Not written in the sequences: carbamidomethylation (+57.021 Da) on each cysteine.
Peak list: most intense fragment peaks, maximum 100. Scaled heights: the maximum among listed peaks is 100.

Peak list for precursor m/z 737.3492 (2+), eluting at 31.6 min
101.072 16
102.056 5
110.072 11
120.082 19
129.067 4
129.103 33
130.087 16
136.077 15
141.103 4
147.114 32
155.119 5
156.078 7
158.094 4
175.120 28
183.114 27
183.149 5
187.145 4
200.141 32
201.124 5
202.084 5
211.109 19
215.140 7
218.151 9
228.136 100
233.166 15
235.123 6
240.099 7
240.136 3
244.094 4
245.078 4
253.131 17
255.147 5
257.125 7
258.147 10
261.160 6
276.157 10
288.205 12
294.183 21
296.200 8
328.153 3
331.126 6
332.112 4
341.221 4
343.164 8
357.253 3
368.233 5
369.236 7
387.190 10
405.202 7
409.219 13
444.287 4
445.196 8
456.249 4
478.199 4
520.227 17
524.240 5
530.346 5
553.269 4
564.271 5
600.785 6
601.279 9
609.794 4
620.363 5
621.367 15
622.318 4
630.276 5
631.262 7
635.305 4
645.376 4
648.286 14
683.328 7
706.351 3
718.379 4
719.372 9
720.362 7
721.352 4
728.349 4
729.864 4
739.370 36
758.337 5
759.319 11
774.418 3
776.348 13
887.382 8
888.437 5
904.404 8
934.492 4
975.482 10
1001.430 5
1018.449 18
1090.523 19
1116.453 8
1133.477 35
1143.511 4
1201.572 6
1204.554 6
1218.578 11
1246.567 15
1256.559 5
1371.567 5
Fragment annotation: 147.114 y1+ +K, 276.157 y2+ +E, 405.202 y3+ +E, 520.227 y4+ +D, 648.286 y5+ +Q, 776.348 y6+ +Q, 904.404 y7+ +Q, 1018.449 y8+ +N, 1133.477 y9+ +D, 1246.567 y10+ +I, 228.136 b2+ +LN, 341.221 b3+ +I, 456.249 b4+ +D, 129.103 y1-H2O+, 130.087 y1-NH3+, 258.147 y2-H2O+, 387.190 y3-H2O+, 630.276 y5-H2O+, 631.262 y5-NH3+, 758.337 y6-H2O+, 759.319 y6-NH3+, 887.382 y7-NH3+, 1001.430 y8-NH3+, 1116.453 y9-NH3+, 211.109 b2-NH3+, 553.269 b5-NH3+, 200.141 a2+, 728.349 precursor-H2O++, 244.094 internal-QD, 245.078 internal-DE, 257.125 internal-QQ, 343.164 internal-NID, 101.072 imm. Q, 102.056 imm. E
Plausible peptides:
- LNIDNQQQDEEK: secure, 99%
Modified residues: none | Chemical formula: C59H96N18O26 | Monoisotopic mass: 1472.6743 Da | Precursor mass error: +6.5 ppm | Explained intensity: 48% | Protein: Mitochondrial thiamine pyrophosphate carrier 1 (CAALFM_C304630WA, Q5ANI2) | Measured neutral mass: 1472.684 Da | Order not shown by the fragments: L1-N2

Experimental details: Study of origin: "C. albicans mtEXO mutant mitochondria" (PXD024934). In terms of species, the sample is from Candida albicans. The sample: material: isolated mitochondria; extract: FASP trypsin digest. Protease for the digest: trypsin. Mass spectrometer: LTQ Orbitrap Elite. Fragmentation method: HCD.